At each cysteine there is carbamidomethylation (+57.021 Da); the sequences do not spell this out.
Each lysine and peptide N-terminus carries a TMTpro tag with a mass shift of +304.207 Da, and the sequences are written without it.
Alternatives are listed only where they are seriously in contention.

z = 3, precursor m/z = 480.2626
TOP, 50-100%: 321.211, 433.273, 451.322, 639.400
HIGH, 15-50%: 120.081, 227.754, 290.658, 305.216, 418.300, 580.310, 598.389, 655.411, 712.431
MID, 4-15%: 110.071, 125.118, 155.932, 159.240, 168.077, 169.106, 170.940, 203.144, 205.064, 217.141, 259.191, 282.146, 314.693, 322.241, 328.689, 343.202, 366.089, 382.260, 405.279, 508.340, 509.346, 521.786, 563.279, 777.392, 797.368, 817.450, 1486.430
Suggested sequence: QM(+15.99)M(+15.99)GGFK
Est. probability: 99%
Modifications: oxidation on M2 and oxidation on M3
Formula: C50[13C]14H105N11[15N]4O17S2
Monoisotopic mass: 1437.7605 Da
Bond coverage: 6 of 6
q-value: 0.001
Precursor neutral mass: 1437.766 Da
Stretches of unproven order: none
Fragment annotation:
ion	m/z
imm F	120.081
internal M(+15.99)G	205.064
tag ion	305.216
a1	405.279
b1	433.273
y1	451.322
b2-NH3	563.279
b2	580.310
y2	598.389
y3	655.411
y4	712.431
b5-CH4SO	777.392

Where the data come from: Sample species: Homo sapiens. The peptides result from digestion with trypsin. Fragmentation | HCD.